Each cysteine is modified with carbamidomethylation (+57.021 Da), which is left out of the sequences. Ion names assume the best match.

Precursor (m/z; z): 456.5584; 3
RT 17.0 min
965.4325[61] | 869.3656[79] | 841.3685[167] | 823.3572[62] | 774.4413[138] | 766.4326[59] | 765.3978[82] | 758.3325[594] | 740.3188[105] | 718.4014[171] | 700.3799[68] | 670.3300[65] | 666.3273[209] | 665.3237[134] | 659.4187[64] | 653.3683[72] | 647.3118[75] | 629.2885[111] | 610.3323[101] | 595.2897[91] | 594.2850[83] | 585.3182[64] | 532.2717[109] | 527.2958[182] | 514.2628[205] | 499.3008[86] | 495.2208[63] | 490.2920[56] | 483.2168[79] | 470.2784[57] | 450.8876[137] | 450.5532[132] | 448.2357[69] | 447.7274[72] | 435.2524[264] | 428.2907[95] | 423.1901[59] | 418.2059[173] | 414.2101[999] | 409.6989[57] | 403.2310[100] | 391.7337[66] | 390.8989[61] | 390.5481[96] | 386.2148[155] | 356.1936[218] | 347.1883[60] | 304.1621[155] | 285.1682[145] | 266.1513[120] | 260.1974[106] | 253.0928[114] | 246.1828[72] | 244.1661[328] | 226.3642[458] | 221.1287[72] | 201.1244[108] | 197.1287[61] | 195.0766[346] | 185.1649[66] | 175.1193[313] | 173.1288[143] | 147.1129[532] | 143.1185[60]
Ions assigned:
175.12  y1
403.23  y3
532.27  y4
495.22  b4
594.29  b5
965.43  b8
483.22  b8^2
514.26  y4-H2O
629.29  y5-NH3
409.70  b7-H2O^2
450.55  p-H2O^3
450.89  p-NH3^3
Candidates, best first:
#1 HIDEVQNEIDR	secure, 98%
Chemical formula: C56H90N18O22
Calculated mass: 1366.6477 Da
Mass error: +4.1 ppm
Explained intensity: 15%
Measured neutral mass: 1366.653 Da
Specificity: one end was not made by the enzyme

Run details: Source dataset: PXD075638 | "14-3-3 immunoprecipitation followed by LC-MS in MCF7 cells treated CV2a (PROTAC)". Sampled organism(s): Homo sapiens. Recorded for this sample: strain: MCF7; material: cells; extract: pan-14-3-3 immunoprecipitation. The protease here was trypsin. Spectra were recorded on Orbitrap Exploris 480 using HCD fragmentation.